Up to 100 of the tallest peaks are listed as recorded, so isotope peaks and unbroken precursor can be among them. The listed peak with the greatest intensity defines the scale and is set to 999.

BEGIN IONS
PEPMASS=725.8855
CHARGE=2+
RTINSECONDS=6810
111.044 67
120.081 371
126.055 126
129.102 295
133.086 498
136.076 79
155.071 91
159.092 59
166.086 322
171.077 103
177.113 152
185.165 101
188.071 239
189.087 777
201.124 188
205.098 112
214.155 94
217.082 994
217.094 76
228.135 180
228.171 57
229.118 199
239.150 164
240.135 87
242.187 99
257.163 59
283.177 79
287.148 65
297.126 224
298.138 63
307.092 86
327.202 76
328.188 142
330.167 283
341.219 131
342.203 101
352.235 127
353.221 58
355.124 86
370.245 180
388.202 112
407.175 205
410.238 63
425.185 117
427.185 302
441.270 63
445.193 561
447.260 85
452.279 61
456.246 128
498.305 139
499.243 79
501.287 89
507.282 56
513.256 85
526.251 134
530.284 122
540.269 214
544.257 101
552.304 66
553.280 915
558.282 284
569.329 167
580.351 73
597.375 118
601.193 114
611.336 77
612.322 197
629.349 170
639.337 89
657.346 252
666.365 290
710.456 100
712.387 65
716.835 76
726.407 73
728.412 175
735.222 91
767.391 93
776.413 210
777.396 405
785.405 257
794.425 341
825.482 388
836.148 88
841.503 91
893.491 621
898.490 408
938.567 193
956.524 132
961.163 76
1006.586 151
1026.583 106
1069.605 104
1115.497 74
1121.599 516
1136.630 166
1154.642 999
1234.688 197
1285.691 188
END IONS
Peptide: SEIDLVQIKQMF 0.99
Formula: C65H107N15O20S
Explained intensity: 66%
Cleavages seen: 10 of 11
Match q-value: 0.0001
From protein: Annexin A7 (ANXA7, P20073)
Location: 447-458
Taxon: Homo sapiens
Measured neutral mass: 1449.756 Da
Peak identities:
120.08 → Imm-F
166.09 → y1
189.09 → a2
201.12 → ID-CO internal
217.08 → b2
228.14 → VQ internal
229.12 → ID internal
242.19 → IK internal
257.16 → KQ internal
297.13 → y2
328.19 → DLV internal
330.17 → b3
341.22 → LVQ internal
342.20 → IDL internal
370.25 → QIK internal
388.20 → KQM internal
407.18 → y3-H2O
425.19 → y3
427.19 → b4-H2O
441.27 → IDLV internal
445.19 → b4
456.25 → DLVQ internal
498.31 → QIKQ internal
501.29 → IKQM internal
530.28 → a5
540.27 → b5-H2O
552.30 → y9-H2O++
553.28 → y4
558.28 → b5
629.35 → a6
639.34 → b6-H2O
657.35 → b6
666.37 → y5
767.39 → b7-H2O
777.40 → y6-NH3
785.41 → b7
794.43 → y6
893.49 → y7
898.49 → b8
1026.58 → b9
1121.60 → y9
1136.63 → b10-H2O
1154.64 → b10
1234.69 → y10
1285.69 → b11

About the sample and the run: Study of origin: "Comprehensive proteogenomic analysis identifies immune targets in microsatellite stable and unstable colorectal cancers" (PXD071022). Organism of origin: Homo sapiens. Recorded for this sample: material: primary tumor tissue (sigmoid colon); clinical group: colon adenocarcinoma; extract: HLA class I peptides (W6/32 immunoprecipitation). The samples were not digested with a protease. The instrument used was Orbitrap Ascend.